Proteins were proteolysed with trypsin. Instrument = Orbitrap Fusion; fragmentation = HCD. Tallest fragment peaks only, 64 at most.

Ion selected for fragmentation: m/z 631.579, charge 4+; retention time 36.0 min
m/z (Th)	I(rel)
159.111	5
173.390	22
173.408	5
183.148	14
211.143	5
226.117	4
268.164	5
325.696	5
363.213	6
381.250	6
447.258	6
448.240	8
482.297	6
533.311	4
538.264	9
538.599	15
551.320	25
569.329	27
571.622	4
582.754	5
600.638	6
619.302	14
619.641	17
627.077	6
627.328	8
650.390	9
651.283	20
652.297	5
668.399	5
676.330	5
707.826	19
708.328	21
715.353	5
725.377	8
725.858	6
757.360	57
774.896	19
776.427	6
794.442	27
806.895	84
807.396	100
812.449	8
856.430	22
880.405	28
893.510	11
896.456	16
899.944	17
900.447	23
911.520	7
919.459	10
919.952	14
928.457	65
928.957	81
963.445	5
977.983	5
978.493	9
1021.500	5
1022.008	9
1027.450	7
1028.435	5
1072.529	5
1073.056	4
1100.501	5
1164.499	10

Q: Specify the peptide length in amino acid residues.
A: 24 residues in total.

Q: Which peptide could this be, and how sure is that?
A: PLGLTSVGSVVVIHHM[+15.9949]PGYDEATK
Probability correct: 98%

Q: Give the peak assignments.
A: {"448.240": "y4", "880.405": "y8", "1027.450": "y9 +M[+15.9949]", "1164.499": "y10 +H", "582.754": "y10^2", "651.283": "y11^2 +H", "707.826": "y12^2 +I", "757.360": "y13^2 +V", "806.895": "y14^2 +V", "538.264": "y14^3", "856.430": "y15^2 +V", "899.944": "y16^2 +S", "928.457": "y17^2 +G", "619.302": "y17^3", "977.983": "y18^2 +V", "1021.500": "y19^2 +S", "211.143": "b2 +PL", "268.164": "b3 +G", "381.250": "b4 +L", "482.297": "b5 +T", "569.329": "b6 +S", "668.399": "b7 +V", "812.449": "b9 +GS", "911.520": "b10 +V", "963.445": "y9-CH4SO", "1100.501": "y10-CH4SO", "774.896": "y14-CH4SO^2", "896.456": "y17-CH4SO^2", "551.320": "b6-H2O", "650.390": "b7-H2O", "794.442": "b9-H2O", "893.510": "b10-H2O", "183.148": "a2", "627.077": "precursor-H2O^4", "627.328": "precursor-NH3^4", "538.599": "y14^3 13C", "619.641": "y17^3 13C", "708.328": "y12^2 13C", "807.396": "y14^2 13C", "900.447": "y16^2 13C", "928.957": "y17^2 13C", "978.493": "y18^2 13C", "1022.008": "y19^2 13C"}

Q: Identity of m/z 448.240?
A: The ion y4 gives the peak at m/z 448.240; it corresponds to the last 4 residues (EATK), charge 1+.

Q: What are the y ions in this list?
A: y4, y8, y9, y10, y11, y12, y13, y14, y15, y16, y17, y18 and y19.

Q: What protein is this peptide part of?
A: Carboxymethylenebutenolidase (clcD2, A0A0D8FRK6), residues 28 to 51.

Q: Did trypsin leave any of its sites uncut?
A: Missed sites: 0.